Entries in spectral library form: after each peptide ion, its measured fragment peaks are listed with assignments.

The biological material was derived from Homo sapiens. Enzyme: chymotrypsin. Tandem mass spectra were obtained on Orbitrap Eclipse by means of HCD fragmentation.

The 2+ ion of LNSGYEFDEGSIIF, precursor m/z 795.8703
120.081 ; intensité 76 [imm(F)]
129.102 ; intensité 32
133.085 ; intensité 15
136.076 ; intensité 38 [imm(Y)]
150.058 ; intensité 16
155.081 ; intensité 11
159.092 ; intensité 13
166.086 ; intensité 51 [y1]
169.098 ; intensité 13
169.133 ; intensité 30
171.113 ; intensité 12
173.093 ; intensité 10
173.128 ; intensité 11
181.570 ; intensité 45
182.080 ; intensité 11
183.113 ; intensité 11
183.148 ; intensité 11
188.071 ; intensité 14
197.128 ; intensité 75
199.180 ; intensité 34
200.139 ; intensité 16 [a2]
201.087 ; intensité 14
201.123 ; intensité 38
213.087 ; intensité 24
213.159 ; intensité 20
215.138 ; intensité 12
226.118 ; intensité 10
227.103 ; intensité 24
227.175 ; intensité 47
228.134 ; intensité 35 [b2]
229.118 ; intensité 10
240.135 ; intensité 13
242.149 ; intensité 20
243.134 ; intensité 44
245.076 ; intensité 16
245.186 ; intensité 34
249.160 ; intensité 26
251.105 ; intensité 44
263.139 ; intensité 14
277.122 ; intensité 14
277.155 ; intensité 48
279.170 ; intensité 61 [y2]
280.168 ; intensité 15
282.147 ; intensité 12
285.157 ; intensité 17
293.113 ; intensité 11
298.140 ; intensité 18 [b3-NH3]
310.213 ; intensité 48
312.156 ; intensité 23
313.153 ; intensité 12
315.169 ; intensité 12 [b3]
325.188 ; intensité 10
326.170 ; intensité 11
339.205 ; intensité 11
353.222 ; intensité 10
356.220 ; intensité 27
357.176 ; intensité 12
371.122 ; intensité 14
374.134 ; intensité 11 [int(EFD-H2O)]
376.225 ; intensité 12
381.213 ; intensité 12
392.145 ; intensité 13 [int(EFD)]
393.253 ; intensité 11
421.248 ; intensité 13
422.166 ; intensité 11 [int(NSGY)]
423.299 ; intensité 29
441.307 ; intensité 100
467.257 ; intensité 12
480.283 ; intensité 26
484.202 ; intensité 13
501.242 ; intensité 13
535.251 ; intensité 15 [b5]
537.305 ; intensité 13
552.342 ; intensité 32
647.247 ; intensité 12
664.297 ; intensité 22 [b6]
665.427 ; intensité 13
683.362 ; intensité 11
696.364 ; intensité 16
698.277 ; intensité 10
699.267 ; intensité 11
732.346 ; intensité 22
733.359 ; intensité 10
746.432 ; intensité 11
764.425 ; intensité 16
864.504 ; intensité 11
926.392 ; intensité 28 [b8]
964.536 ; intensité 11
1038.410 ; intensité 11 [b9-NH3]
1068.408 ; intensité 10
1096.600 ; intensité 12
1113.600 ; intensité 15
1163.465 ; intensité 13
1164.454 ; intensité 22
1181.476 ; intensité 58 [b11-H2O]
1199.480 ; intensité 18 [b11]
1212.682 ; intensité 14
1294.577 ; intensité 11
1295.544 ; intensité 11 [b12-NH3]
1296.684 ; intensité 10
Posterior probability: 0.99